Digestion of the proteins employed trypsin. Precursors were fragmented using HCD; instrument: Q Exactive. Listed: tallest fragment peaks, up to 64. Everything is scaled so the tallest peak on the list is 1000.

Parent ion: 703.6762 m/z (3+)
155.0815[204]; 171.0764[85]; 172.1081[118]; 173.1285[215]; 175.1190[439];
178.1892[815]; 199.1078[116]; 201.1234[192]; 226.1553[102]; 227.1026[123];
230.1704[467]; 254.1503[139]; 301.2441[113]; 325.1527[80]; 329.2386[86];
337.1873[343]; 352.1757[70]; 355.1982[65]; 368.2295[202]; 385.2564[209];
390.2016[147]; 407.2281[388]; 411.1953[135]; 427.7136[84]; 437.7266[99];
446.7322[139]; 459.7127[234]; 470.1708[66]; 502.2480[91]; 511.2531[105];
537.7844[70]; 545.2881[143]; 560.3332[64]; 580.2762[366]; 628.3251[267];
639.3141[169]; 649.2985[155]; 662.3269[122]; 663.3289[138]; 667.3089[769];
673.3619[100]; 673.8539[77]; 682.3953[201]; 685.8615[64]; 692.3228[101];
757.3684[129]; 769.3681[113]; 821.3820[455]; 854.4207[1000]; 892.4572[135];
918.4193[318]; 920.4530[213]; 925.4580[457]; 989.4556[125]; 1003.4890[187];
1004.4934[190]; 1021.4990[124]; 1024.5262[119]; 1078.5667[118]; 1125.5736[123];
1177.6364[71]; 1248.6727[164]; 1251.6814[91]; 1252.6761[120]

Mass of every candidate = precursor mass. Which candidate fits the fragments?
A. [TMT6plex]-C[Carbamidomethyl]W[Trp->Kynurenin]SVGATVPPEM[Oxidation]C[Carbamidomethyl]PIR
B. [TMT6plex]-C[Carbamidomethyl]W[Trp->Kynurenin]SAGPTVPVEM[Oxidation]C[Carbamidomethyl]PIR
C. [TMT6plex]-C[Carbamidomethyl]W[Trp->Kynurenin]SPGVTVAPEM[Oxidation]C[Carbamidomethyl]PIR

C

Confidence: 0.90
Assigned peaks: y1 at 175.12, y3 at 385.26, y4 at 545.29, y5 at 692.32, y7 at 918.42, y7^2+ at 459.71, y8 at 989.46, b1 at 390.20, b2 at 580.28, b3 at 667.31, b5 at 821.38, b6 at 920.45, b7 at 1021.50, y3-NH3 at 368.23, y5-CH4SO at 628.33, y6-CH4SO at 757.37, y7-CH4SO at 854.42, y7-CH4SO^2+ at 427.71, y8-CH4SO at 925.46, y9-CH4SO at 1024.53, y10-CH4SO at 1125.57, b3-H2O at 649.30, b7-H2O at 1003.49, a3 at 639.31, a6 at 892.46, internal PGV at 254.15, internal PGVT at 355.20, whole tag at 230.17, b7-H2O M+1 at 1004.49